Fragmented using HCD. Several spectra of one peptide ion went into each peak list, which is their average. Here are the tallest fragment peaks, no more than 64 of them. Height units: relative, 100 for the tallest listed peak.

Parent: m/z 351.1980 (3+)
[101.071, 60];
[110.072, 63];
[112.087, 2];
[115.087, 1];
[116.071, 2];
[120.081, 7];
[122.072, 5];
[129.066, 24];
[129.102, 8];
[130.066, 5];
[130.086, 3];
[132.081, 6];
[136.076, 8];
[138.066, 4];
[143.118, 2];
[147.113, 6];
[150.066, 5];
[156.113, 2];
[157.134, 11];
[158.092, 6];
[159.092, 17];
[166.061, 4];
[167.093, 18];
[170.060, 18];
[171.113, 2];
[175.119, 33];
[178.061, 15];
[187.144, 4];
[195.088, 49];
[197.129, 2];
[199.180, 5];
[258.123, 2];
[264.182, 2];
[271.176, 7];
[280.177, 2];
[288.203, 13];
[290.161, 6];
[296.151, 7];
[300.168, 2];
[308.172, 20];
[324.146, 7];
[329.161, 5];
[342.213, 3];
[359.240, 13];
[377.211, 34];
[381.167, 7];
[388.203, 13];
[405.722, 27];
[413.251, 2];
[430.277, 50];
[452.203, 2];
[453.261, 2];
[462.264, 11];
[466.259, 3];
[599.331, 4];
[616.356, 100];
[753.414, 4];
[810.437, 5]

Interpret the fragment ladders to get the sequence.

In neutral form, the 3+ precursor at m/z 351.1980 has a mass of 1050.572 Da.

y series, C-terminal residue first, counted from water plus a proton (19.018):
y1 175.119: +156.101 = R
y2 288.203: +113.084 = L/I
y3 359.240: +71.037 = A
y4 430.277: +71.037 = A
y5 616.356: +186.079 = W
y6 753.414: +137.058 = H
y7 810.437: +57.023 = G
Taking the last y ion from MH+ leaves 241.14 = a mass that would fit L/I + Q

From these steps alone: {241.14}GHWAALR. L is written for L/I.

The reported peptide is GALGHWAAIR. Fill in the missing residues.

241.14 = GAL (calculated 241.143)
Total: 1050.572 Da calculated, 1050.572 Da from the precursor.

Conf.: confident
Ions assigned:
101.071	a2
110.072	imm H
112.087	imm R-NH3
129.066	b2
143.118	internal-LG-CO
158.092	y1-NH3
159.092	imm W
167.093	internal-GH-CO
171.113	internal-LG
175.119	y1
195.088	internal-GH
258.123	internal-WA
271.176	y2-NH3
288.203	y2
296.151	internal-HW-CO
300.168	y5-NH3^2+
308.172	internal-LGH
324.146	internal-HW
329.161	internal-WAA
342.213	y3-NH3
359.240	y3
377.211	y6^2+
381.167	internal-GHW
405.722	y7^2+
413.251	y4-NH3
430.277	y4
452.203	internal-GHWA
462.264	y8^2+
599.331	y5-NH3
616.356	y5
753.414	y6
810.437	y7